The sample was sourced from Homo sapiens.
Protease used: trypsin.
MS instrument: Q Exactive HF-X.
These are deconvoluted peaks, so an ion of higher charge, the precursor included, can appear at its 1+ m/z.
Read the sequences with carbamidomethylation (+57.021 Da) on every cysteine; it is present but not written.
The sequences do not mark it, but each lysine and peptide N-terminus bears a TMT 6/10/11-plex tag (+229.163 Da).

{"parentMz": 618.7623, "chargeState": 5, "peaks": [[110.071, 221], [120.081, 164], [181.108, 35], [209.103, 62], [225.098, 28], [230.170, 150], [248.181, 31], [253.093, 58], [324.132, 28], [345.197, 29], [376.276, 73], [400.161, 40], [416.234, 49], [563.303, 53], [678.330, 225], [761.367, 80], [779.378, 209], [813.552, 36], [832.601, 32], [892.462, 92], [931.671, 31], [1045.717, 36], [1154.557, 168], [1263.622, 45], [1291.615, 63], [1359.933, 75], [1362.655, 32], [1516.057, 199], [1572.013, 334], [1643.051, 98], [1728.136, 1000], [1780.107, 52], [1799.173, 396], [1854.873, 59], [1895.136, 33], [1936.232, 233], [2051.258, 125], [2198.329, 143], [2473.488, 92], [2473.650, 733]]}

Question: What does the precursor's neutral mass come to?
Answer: 3088.775 Da, i.e. (m/z − 1.00728) × 5.

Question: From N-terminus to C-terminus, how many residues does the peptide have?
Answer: Number of residues: 19.

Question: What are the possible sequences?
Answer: {"DAFDTLFDHAPDKLNVVKK": "almost certain, 99%"}

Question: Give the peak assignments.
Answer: 1728.136 y9 | 1799.173 y10 | 1936.232 y11 | 678.330 b4 | 110.071 imm. H | 779.378 b5 | 1516.057 y7 | 1154.557 b8 | 120.081 imm. F | 230.170 intact tag | 2198.329 y13 | 2051.258 y12 | 892.462 b6 | 761.367 b5-H2O | 376.276 y1 | 1291.615 b9 | 209.103 internal HA | 253.093 internal DH | 563.303 b3 | 416.234 b2 | 1263.622 a9 | 400.161 internal FDH | 1045.717 y5 | 181.108 internal HA-CO | 832.601 y3 | 1362.655 b10 | 931.671 y4 | 345.197 b1 | 324.132 internal DHA | 225.098 internal DH-CO

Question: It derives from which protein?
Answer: Alpha-parvin (PARVA, Q9NVD7), residues 248 to 266.

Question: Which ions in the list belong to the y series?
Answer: y1, y3, y4, y5, y7, y9, y10, y11, y12 and y13.

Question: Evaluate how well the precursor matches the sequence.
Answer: +0.6 ppm, based on a calculated m/z of 618.7619.

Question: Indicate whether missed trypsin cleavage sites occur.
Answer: 2: after K13 and K18.